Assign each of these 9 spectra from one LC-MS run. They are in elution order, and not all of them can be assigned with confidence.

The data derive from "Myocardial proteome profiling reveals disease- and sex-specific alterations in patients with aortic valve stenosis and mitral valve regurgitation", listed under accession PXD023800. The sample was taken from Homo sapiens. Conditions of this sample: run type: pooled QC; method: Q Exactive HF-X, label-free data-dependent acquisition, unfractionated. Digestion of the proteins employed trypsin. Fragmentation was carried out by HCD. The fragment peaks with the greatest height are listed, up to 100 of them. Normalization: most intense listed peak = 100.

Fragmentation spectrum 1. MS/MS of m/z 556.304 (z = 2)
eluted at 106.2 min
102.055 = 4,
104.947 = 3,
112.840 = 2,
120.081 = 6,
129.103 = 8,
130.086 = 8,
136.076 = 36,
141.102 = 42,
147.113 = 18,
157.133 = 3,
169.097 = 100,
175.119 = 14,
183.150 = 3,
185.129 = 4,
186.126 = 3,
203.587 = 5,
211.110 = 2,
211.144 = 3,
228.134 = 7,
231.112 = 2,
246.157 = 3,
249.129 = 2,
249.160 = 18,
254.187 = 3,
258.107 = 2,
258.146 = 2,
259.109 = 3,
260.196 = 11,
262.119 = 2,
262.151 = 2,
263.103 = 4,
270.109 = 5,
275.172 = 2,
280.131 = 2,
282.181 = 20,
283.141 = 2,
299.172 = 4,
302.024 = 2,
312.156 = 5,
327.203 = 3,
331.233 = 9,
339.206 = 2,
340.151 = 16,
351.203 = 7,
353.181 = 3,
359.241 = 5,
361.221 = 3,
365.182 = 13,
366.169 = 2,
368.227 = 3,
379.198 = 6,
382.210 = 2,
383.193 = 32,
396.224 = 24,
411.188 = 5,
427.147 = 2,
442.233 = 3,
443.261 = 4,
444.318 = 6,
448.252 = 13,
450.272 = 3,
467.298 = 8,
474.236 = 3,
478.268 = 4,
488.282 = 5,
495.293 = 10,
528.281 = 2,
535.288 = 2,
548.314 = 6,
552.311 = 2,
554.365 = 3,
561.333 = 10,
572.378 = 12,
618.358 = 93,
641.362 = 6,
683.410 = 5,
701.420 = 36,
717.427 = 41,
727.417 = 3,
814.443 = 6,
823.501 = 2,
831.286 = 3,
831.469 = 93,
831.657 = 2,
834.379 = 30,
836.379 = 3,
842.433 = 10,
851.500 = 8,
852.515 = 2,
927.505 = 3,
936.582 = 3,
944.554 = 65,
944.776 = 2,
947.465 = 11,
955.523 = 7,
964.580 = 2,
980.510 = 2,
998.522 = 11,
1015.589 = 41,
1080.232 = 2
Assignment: LD(-h2o)EAEQLALK
How sure: 20%
Alternative assignments: LD(-h2o)EAEQIALK, probability 20%; something unlisted, probability 60%
Mass alone cannot separate the I and L versions.
Assigned peaks, taking the likeliest candidate:
y1	147.11
y2	260.20
y3	331.23
y4	444.32
y5	572.38
y6	701.42
y9	998.52
b2	211.11
b3	340.15
b4	411.19
y1-H2O	129.10
y1-NH3	130.09
y6-H2O	683.41
y9-H2O	980.51
a3	312.16
a4	383.19
Imm-E	102.06

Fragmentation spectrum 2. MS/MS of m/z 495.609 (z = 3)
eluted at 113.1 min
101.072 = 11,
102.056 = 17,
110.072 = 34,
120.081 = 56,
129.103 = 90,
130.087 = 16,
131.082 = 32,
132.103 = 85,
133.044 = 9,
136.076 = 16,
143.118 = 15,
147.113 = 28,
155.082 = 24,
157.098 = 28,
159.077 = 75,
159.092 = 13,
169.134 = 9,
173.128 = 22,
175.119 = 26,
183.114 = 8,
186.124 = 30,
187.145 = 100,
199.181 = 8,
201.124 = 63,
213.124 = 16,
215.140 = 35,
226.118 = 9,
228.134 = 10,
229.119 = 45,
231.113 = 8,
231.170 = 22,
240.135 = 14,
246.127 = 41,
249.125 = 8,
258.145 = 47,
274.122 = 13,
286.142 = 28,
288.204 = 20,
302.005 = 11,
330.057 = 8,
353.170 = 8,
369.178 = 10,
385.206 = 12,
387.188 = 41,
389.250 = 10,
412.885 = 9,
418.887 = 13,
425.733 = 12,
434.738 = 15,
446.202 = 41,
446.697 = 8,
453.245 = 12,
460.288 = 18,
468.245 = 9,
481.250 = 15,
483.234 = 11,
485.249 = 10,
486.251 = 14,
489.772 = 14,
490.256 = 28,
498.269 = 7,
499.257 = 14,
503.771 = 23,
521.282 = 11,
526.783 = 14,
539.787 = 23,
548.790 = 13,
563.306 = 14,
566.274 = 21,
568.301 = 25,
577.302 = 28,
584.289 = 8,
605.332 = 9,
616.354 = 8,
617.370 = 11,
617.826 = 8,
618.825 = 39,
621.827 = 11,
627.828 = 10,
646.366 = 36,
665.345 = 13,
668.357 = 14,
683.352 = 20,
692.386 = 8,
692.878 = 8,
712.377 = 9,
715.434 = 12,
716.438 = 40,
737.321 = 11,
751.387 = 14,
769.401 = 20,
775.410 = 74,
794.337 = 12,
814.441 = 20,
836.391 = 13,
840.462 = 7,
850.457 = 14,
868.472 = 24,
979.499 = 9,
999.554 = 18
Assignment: TGVEVGKPTHFTVL
How sure: 99%
Alternative assignments: none in contention
Chemical formula: C68H109N17O20 | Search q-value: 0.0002 | Species: Homo sapiens | Peptide ends: one end was not made by the enzyme
Assigned peaks:
y1	132.10
y2	231.17
y5	616.35
y7	814.44
y9	999.55
y13 2+	692.39
b2	159.08
b3	258.15
b4	387.19
b5	486.25
b10 2+	503.77
b11 2+	577.30
b12 2+	627.83
y11-H2O 2+	605.33
b3-H2O	240.14
b4-H2O	369.18
b5-H2O	468.25
b8-NH3	751.39
b11-H2O 2+	568.30
b12-H2O 2+	618.83
b13-H2O 2+	668.36
a2	131.08
GVE internal	286.14
GVEV internal	385.21
PTHF internal	483.23
HFTV internal	485.25
PTHFTV internal	683.35
Imm-E	102.06
Imm-H	110.07
Imm-F	120.08

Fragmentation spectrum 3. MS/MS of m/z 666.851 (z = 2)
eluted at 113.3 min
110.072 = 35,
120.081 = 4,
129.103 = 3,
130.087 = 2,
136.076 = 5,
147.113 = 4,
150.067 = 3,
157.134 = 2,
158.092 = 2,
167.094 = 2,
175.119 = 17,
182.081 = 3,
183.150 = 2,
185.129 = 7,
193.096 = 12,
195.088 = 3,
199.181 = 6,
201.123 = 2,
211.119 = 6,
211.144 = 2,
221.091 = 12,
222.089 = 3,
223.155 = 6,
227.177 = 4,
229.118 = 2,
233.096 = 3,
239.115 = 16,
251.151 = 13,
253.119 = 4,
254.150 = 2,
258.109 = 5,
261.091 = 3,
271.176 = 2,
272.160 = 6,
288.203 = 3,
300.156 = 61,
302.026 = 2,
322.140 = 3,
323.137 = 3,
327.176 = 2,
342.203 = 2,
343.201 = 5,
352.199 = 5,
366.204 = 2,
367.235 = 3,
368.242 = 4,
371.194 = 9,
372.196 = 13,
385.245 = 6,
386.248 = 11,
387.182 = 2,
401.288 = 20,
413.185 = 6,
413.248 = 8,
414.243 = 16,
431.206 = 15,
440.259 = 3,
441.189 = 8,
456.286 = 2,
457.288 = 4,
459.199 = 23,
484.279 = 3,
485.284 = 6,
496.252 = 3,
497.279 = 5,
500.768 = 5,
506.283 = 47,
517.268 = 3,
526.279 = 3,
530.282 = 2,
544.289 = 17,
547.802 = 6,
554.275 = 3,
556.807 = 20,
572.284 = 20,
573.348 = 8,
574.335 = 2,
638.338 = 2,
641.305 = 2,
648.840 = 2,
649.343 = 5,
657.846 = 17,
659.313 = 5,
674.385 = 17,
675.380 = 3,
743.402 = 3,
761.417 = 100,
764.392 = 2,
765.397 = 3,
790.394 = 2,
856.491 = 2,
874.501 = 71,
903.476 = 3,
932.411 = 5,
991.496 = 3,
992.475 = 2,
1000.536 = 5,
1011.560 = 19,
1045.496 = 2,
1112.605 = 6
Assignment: GYTHLSTGDLLR
How sure: 99%
Alternative assignments: none in contention
Chemical formula: C58H93N17O19 | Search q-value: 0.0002 | Species: Homo sapiens | Peptide ends: one end was not made by the enzyme
Assigned peaks:
y1	175.12
y2	288.20
y3	401.29
y6	674.39
y7	761.42
y8	874.50
y9	1011.56
y9 2+	506.28
y10	1112.61
y10 2+	556.81
y11 2+	638.34
b2	221.09
b3	322.14
b4	459.20
b5	572.28
b6	659.31
b9	932.41
b10	1045.50
y1-NH3	158.09
y2-NH3	271.18
y7-H2O	743.40
y8-H2O	856.49
y9-H2O 2+	497.28
y10-H2O 2+	547.80
b4-H2O	441.19
b5-H2O	554.28
b6-H2O	641.31
a2	193.10
a4	431.21
a5	544.29
prec-H2O 2+	657.85
LL-CO internal	199.18
LS internal	201.12
TH-CO internal	211.12
HL-CO internal	223.16
LL internal	227.18
DL internal	229.12
TH internal	239.12
HL internal	251.15
DLL internal	342.20
THL internal	352.20
Imm-H	110.07
Imm-Y	136.08

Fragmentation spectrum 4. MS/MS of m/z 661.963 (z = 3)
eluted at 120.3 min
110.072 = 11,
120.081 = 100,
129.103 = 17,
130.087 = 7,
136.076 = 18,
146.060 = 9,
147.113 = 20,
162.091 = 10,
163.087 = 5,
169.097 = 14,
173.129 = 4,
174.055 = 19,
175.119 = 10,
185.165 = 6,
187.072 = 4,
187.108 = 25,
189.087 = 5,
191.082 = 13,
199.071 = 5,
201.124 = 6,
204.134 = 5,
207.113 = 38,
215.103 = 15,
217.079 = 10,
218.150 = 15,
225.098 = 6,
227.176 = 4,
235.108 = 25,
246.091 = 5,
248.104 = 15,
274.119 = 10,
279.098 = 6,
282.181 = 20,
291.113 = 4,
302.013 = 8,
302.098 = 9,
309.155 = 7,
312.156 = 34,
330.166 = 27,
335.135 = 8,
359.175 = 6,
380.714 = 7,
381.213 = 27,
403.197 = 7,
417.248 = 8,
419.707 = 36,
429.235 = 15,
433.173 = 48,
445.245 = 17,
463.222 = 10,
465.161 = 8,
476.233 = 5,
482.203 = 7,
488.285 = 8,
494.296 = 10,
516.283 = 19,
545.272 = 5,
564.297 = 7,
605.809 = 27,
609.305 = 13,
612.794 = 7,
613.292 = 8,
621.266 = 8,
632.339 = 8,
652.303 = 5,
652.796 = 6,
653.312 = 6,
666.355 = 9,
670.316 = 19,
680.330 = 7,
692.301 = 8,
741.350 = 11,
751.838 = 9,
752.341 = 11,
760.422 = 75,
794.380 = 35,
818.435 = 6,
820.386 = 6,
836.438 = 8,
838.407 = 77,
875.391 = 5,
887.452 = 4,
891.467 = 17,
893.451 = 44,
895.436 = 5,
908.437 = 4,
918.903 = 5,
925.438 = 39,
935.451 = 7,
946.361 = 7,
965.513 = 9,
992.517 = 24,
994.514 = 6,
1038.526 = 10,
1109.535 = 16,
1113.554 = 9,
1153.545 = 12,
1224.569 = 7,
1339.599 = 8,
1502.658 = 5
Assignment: FSGW(kyn)YDADLSPAGHEEAK
How sure: 90%
Alternative assignments: none in contention
Chemical formula: C88H122N22O31 | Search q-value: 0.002 | Species: Homo sapiens
Assigned peaks:
y1	147.11
y2	218.15
y4	476.23
y5	613.29
y6	670.32
y7	741.35
y8	838.41
y8 2+	419.71
y9	925.44
y9 2+	463.22
y10	1038.53
y11	1153.55
y12	1224.57
y12 2+	612.79
y13	1339.60
y14	1502.66
y14 2+	751.84
y16 2+	875.39
y17 2+	918.90
b2	235.11
b4	482.20
b8	946.36
y1-H2O	129.10
y1-NH3	130.09
y2-NH3	201.12
y3-NH3	330.17
y6-H2O	652.30
y8-H2O	820.39
b3-H2O	274.12
a2	207.11
DAD internal	302.10
SGW(kyn) internal	335.14
YDAD internal	465.16
PAGHEE internal	621.27
Imm-H	110.07
Imm-F	120.08
Imm-Y	136.08
y14 2+ 13C	752.34

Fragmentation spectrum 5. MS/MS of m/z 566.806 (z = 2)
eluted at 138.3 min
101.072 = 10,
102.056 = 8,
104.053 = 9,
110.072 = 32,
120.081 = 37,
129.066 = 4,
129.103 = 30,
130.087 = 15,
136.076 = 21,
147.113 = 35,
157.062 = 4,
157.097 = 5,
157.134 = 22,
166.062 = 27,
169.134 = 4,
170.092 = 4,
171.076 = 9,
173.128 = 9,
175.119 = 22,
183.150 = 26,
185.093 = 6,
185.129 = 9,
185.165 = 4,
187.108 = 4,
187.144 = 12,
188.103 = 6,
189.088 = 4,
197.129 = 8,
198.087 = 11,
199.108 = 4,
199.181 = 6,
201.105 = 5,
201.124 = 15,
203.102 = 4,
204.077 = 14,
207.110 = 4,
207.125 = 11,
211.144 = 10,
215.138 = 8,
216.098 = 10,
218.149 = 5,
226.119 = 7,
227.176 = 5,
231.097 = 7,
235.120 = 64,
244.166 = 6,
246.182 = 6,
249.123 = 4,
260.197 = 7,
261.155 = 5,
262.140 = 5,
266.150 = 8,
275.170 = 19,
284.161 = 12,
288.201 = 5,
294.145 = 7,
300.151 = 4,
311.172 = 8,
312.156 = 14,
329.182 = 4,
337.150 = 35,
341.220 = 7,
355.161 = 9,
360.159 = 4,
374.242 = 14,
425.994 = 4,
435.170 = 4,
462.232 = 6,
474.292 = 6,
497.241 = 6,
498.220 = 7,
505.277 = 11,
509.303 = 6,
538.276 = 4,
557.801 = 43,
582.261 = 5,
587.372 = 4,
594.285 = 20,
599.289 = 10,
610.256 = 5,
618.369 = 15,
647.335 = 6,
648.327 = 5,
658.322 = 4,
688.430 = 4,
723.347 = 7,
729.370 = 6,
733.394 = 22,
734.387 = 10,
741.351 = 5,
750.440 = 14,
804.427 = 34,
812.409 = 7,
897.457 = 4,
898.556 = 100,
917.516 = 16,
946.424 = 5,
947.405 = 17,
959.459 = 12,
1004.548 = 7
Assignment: QSIADLMVGAK
How sure: 99%
Alternative assignments: none in contention
Chemical formula: C48H85N13O16S | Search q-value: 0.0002 | Species: Homo sapiens | Peptide ends: one end was not made by the enzyme
Assigned peaks:
y1	147.11
y2	218.15
y3	275.17
y4	374.24
y5	505.28
y6	618.37
y7	733.39
y8	804.43
y9	917.52
y10	1004.55
b2	216.10
b3	329.18
y1-H2O	129.10
y1-NH3	130.09
y2-NH3	201.12
b2-H2O	198.09
b3-H2O	311.17
b3-NH3	312.16
b5-H2O	497.24
b5-NH3	498.22
b7-H2O	741.35
b9-H2O	897.46
a1	101.07
a2	188.10
prec-H2O 2+	557.80
DLM internal	360.16
Imm-M	104.05

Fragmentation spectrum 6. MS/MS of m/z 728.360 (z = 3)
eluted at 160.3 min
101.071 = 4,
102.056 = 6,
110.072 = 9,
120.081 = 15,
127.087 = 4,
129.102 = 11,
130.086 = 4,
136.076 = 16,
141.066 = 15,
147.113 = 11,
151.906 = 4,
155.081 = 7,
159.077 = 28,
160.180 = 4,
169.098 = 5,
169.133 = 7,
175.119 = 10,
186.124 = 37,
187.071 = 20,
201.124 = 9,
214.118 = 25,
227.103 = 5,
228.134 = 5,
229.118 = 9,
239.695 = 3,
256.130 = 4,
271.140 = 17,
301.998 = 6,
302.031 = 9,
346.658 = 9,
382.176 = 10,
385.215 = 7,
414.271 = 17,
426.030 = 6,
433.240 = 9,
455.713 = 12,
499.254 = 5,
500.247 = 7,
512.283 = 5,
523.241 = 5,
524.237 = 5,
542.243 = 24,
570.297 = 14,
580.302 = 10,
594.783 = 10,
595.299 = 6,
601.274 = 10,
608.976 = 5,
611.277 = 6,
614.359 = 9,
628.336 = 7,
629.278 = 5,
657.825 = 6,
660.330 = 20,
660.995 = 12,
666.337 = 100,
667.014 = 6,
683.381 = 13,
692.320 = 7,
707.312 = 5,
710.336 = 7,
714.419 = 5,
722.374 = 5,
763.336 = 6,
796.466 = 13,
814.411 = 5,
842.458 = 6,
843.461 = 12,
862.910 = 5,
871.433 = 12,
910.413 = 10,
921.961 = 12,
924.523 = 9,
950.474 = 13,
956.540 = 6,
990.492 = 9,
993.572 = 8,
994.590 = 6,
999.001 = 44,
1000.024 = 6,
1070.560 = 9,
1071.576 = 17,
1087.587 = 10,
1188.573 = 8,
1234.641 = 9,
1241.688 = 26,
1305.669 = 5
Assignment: GEPGTNGQHAFYQLIHQGTK
How sure: 99%
Alternative assignments: none in contention
Chemical formula: C96H143N29O30 | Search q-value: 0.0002 | Species: Homo sapiens | Peptide ends: one end was not made by the enzyme
Assigned peaks:
y1	147.11
y4	433.24
y5	570.30
y6	683.38
y7	796.47
y8	924.52
y9	1087.59
y14 2+	814.41
y15 2+	871.43
y16 2+	921.96
y17 2+	950.47
y18 2+	999.00
y18 3+	666.34
b2	187.07
y1-H2O	129.10
y1-NH3	130.09
y9-NH3	1070.56
y18-NH3 2+	990.49
a2	159.08
a3	256.13
AFY internal	382.18
Imm-Q	101.07
Imm-E	102.06
Imm-H	110.07
Imm-F	120.08
Imm-Y	136.08

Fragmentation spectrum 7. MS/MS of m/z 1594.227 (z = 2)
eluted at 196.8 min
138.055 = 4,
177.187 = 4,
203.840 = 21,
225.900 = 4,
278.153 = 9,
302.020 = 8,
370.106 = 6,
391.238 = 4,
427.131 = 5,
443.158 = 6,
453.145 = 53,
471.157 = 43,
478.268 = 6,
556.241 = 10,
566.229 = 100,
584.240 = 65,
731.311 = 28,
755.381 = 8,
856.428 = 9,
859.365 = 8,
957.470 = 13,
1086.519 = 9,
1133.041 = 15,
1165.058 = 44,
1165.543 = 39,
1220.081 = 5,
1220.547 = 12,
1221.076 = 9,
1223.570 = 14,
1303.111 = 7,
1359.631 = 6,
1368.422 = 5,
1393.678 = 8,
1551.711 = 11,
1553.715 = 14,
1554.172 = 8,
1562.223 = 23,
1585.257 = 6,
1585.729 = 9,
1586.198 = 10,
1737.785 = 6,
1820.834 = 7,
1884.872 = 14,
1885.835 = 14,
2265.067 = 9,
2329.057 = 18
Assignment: C(pyrocam)PETLFQPSFIGM(ox)ESAGIHETTYNSIMK
How sure: 70%
Alternative assignments: something unlisted, probability 30%
Assigned peaks:
y2	278.15
y3	391.24
y4	478.27
y6	755.38
y7	856.43
y8	957.47
y9	1086.52
y10	1223.57
y12	1393.68
y17	1884.87
y21	2329.06
y21 2+	1165.06
b3	370.11
b4	471.16
b5	584.24
b6	731.31
b7	859.37
y22-H2O 2+	1220.08
y22-NH3 2+	1220.55
b4-H2O	453.15
b5-H2O	566.23
a4	443.16
a5	556.24
prec-CH4SO 2+	1562.22
prec-NH3 2+	1585.73

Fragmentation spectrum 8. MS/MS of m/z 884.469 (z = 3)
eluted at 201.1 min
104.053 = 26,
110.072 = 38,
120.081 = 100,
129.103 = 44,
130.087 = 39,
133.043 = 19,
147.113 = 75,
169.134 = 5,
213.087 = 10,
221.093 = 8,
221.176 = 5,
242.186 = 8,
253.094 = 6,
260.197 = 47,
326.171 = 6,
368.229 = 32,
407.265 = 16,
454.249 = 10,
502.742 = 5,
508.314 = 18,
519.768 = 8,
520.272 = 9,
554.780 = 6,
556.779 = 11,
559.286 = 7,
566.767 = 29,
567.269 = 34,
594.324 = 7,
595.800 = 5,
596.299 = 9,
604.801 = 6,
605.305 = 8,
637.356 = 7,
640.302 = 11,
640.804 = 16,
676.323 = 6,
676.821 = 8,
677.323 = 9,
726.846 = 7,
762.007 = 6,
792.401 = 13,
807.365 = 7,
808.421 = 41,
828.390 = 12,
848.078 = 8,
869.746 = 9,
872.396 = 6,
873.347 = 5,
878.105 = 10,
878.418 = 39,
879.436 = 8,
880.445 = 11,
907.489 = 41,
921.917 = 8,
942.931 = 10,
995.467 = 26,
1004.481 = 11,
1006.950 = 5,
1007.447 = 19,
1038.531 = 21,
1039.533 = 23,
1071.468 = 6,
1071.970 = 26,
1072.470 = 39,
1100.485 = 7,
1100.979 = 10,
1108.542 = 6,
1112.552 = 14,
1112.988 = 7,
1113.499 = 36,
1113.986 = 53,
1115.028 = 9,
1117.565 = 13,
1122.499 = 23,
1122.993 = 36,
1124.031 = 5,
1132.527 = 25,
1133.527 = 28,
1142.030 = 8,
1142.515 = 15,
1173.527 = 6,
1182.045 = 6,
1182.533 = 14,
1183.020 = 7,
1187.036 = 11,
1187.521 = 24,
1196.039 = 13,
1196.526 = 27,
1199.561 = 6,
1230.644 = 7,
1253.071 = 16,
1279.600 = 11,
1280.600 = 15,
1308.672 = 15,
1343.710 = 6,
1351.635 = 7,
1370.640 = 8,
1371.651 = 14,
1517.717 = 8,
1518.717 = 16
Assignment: unidentified

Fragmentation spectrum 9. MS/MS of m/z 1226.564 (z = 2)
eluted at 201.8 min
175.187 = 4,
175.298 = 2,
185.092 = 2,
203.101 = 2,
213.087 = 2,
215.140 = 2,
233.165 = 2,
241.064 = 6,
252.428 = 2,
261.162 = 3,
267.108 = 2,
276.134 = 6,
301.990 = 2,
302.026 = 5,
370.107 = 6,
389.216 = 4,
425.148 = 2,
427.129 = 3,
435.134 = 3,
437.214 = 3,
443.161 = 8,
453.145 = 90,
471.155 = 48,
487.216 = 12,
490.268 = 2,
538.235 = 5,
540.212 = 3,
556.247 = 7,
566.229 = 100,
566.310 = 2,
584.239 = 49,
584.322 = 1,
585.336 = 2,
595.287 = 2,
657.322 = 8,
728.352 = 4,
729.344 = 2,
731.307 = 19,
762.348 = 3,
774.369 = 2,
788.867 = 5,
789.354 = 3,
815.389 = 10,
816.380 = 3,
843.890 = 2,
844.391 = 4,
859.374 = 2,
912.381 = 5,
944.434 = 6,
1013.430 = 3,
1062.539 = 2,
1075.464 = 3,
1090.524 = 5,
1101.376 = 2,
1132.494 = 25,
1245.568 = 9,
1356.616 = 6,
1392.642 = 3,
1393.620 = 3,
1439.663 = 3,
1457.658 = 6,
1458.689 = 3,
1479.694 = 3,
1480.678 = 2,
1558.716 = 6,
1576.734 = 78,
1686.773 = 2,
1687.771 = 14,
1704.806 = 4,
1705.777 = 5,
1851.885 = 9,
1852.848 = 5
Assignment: C(cam)PETLFQPSFIGMESAGIHETT
How sure: 99%
Alternative assignments: none in contention
Chemical formula: C107H162N26O36S2 | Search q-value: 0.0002 | Peptide ends: one end was not made by the enzyme
Assigned peaks:
y4	487.22
y6	657.32
y7	728.35
y8	815.39
y9	944.43
y10	1075.46
y11	1132.49
y12	1245.57
y13	1392.64
y14	1479.69
y15	1576.73
y15 2+	788.87
y16	1704.81
y17	1851.89
b17	1852.85
y2-H2O	203.10
y15-H2O	1558.72
y16-H2O	1686.77
y16-NH3	1687.77
y16-H2O 2+	843.89
y16-NH3 2+	844.39
b7-NH3	859.37
LFQ internal	389.22
GIHE internal	437.21
TLFQ internal	490.27